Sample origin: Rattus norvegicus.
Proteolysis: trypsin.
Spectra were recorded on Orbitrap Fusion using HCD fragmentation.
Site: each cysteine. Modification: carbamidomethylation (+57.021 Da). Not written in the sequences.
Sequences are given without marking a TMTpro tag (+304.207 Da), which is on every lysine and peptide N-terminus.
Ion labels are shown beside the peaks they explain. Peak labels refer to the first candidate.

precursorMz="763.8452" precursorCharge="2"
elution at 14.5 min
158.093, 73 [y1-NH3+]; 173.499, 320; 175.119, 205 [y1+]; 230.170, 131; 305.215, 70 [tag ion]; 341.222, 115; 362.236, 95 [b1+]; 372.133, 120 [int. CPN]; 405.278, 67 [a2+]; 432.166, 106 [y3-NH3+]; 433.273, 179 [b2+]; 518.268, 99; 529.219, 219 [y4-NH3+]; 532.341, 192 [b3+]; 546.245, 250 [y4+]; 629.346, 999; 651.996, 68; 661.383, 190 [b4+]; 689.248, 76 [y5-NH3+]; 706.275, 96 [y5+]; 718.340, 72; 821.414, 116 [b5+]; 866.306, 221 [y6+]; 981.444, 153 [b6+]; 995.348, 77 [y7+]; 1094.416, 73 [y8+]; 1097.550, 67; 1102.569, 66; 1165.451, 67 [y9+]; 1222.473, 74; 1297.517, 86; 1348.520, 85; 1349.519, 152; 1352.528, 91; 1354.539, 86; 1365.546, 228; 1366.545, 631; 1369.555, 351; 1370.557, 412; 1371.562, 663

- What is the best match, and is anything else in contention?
  * GAVECCPNCR - 99%

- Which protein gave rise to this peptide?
  DnaJ homolog subfamily A member 1 (Dnaja1, P63036), residues 145 to 154.

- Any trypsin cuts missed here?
  None were missed.

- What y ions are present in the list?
  y1, y4, y5, y6, y7, y8 and y9.

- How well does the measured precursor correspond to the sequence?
  Calculated m/z: 763.8453; error: -0.1 ppm.